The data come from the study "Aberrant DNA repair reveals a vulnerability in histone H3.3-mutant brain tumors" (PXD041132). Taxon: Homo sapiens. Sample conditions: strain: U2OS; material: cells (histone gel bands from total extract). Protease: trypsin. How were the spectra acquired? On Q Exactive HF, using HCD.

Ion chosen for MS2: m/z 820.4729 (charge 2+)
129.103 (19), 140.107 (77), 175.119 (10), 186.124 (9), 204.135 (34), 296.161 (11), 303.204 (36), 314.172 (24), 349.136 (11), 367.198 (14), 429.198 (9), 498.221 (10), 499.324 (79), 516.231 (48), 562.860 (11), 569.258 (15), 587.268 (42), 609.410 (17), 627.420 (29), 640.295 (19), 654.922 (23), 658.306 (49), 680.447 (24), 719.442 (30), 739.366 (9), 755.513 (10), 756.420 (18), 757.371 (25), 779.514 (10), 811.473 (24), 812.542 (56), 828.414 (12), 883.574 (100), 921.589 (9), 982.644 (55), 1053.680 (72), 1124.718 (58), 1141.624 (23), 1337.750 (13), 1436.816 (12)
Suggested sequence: SDEK[Propionyl]AAVAGKKPVVGK
Estimated probability: 0.90
Elemental formula: C72H126N20O23 | Calculated mass: 1638.9305 Da | Error: +0.5 ppm | Bonds covered: 12 of 15 | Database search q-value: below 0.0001 | Protein: Large ribosomal subunit protein uL4 (RPL4, P36578) | Taxon: Homo sapiens | Residues the ladder does not order: S1-D2, P12-V13, G15-K16
Marked peaks:
| m/z | ion |
|---|---|
| 883.574 | y9 |
| 499.324 | y5 |
| 1053.680 | y11 |
| 1124.718 | y12 |
| 812.542 | y8 |
| 982.644 | y10 |
| 658.306 | b6 |
| 516.231 | b4 |
| 587.268 | b5 |
| 303.204 | y3 |
| 204.135 | y2 |
| 719.442 | y14++ |
| 627.420 | y6 |
| 757.371 | b7 |
| 811.473 | prec-H2O++ |
| 314.172 | internal EK[Propionyl] |
| 1141.624 | b11 |
| 654.922 | y13++ |
| 129.103 | y1-H2O |
| 640.295 | b6-H2O |
| 569.258 | b5-H2O |
| 1337.750 | b13 |
| 828.414 | b8 |
| 1436.816 | b14 |
| 296.161 | internal EK[Propionyl]-H2O |
| 562.860 | y12++ |
| 755.513 | y7 |
| 498.221 | b4-H2O |
| 429.198 | internal DEK[Propionyl] |
| 739.366 | b7-H2O |
| 186.124 | y2-H2O |